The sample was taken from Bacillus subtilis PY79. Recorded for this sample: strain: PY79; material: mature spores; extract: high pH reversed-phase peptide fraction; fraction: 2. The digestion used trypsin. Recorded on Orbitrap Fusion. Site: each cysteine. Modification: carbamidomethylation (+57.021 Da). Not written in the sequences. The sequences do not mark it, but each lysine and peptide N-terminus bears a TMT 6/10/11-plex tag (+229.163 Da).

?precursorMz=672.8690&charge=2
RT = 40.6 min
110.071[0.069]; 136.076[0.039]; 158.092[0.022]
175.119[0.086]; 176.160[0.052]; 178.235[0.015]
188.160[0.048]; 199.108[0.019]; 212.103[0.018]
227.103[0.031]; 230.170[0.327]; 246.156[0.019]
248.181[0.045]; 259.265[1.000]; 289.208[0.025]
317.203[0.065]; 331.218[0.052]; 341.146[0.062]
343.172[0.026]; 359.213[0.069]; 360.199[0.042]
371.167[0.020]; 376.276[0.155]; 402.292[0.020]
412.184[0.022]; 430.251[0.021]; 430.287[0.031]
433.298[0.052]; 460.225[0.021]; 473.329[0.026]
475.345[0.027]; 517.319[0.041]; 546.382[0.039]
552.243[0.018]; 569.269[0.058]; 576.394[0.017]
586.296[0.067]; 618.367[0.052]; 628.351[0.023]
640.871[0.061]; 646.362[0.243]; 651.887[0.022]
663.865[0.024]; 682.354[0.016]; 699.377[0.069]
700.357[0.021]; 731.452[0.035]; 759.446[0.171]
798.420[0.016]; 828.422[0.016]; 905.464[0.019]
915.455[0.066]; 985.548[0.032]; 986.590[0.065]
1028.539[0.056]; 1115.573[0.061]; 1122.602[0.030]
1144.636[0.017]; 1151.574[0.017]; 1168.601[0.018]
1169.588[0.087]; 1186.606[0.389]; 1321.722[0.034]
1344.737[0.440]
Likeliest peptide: SLSELPENAR
Certainty: 99%
Modifications: only the fixed ones; Theoretical neutral mass: 1343.7248 Da; Precursor error: -1.0 ppm; Bonds covered: 8 of 9; Protein: Adenylosuccinate synthetase (purA, P29726); Residues: 385-394; Species: Bacillus subtilis; Observed mass: 1343.723 Da; Order not shown by the fragments: P6-E7
Peak assignments: y1+ at 175.119, y2+ at 246.156, y3+ at 360.199, y5+ at 586.296, y6+ at 699.377, y7+ at 828.422, y8+ at 915.455, y9+ at 1028.539, b1+ at 317.203, b2+ at 430.287, b3+ at 517.319, b4+ at 646.362, b5+ at 759.446, b7+ at 985.548, y1-NH3+ at 158.092, y3-NH3+ at 343.172, y5-NH3+ at 569.269, y6-NH3+ at 682.354, b4-H2O+ at 628.351, a1+ at 289.208, a2+ at 402.292, a4+ at 618.367, a5+ at 731.452, precursor-H2O++ at 663.865, precursor+ at 1344.737, internal-PEN at 341.146, internal-PENA at 412.184, whole tag at 230.170